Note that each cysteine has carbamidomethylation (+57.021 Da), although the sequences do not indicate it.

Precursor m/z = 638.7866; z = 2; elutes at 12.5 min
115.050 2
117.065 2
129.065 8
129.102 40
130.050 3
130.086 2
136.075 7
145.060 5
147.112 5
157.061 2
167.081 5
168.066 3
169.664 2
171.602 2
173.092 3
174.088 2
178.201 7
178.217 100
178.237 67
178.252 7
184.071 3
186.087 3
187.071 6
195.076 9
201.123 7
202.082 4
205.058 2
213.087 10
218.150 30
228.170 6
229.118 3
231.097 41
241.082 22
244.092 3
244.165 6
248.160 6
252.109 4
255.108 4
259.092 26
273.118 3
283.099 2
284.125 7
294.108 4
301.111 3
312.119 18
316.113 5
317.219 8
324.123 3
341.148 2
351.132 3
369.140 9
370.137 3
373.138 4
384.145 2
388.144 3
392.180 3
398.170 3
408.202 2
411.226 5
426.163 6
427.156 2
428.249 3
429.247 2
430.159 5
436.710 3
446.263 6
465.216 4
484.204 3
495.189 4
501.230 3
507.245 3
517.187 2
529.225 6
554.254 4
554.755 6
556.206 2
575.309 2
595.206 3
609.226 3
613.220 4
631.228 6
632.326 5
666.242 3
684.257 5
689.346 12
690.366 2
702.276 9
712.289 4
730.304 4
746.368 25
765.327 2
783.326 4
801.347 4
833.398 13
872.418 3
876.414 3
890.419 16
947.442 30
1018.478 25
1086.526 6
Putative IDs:
* EEAGGSGGGEEVKA: 0.99
Modified residues: none
Molecular formula: C50H81N15O24
Precursor mass error: +0.6 ppm
Intensity explained: 48%
Measured neutral mass: 1275.559 Da
Peak annotations:
m/z 115.050: int GG
m/z 117.065: int GS-CO
m/z 129.065: int AG
m/z 145.060: int GS
m/z 184.071: int GGS-H2O
m/z 186.087: int AGG
m/z 187.071: int GE
m/z 201.123: y(2)-NH3
m/z 202.082: int GGS
m/z 218.150: y(2)
m/z 228.170: int VK
m/z 229.118: int EV
m/z 231.097: a(2)
m/z 241.082: b(2)-H2O
m/z 244.092: int GGE
m/z 259.092: b(2)
m/z 273.118: int AGGS
m/z 312.119: b(3)-H2O
m/z 316.113: int GEE
m/z 317.219: y(3)
m/z 369.140: b(4)-H2O
m/z 373.138: int GGEE
m/z 408.202: y(9)-H2O++
m/z 426.163: b(5)-H2O
m/z 428.249: y(4)-H2O
m/z 436.710: y(10)-H2O++
m/z 446.263: y(4)
m/z 465.216: y(11)-H2O++
m/z 501.230: y(12)-NH3++
m/z 575.309: y(5)
m/z 632.326: y(6)
m/z 684.257: b(9)-H2O
m/z 689.346: y(7)
m/z 702.276: b(9)
m/z 746.368: y(8)
m/z 833.398: y(9)
m/z 872.418: y(10)-H2O
m/z 890.419: y(10)
m/z 947.442: y(11)
m/z 1018.478: y(12)

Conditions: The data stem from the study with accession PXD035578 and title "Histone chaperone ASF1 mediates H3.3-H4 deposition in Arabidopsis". The biological material was derived from Arabidopsis thaliana. Sample conditions: strain: Col-0; method: IP-MS, 140 min gradient, Orbitrap. For digestion, trypsin was used. Fragmentation | HCD.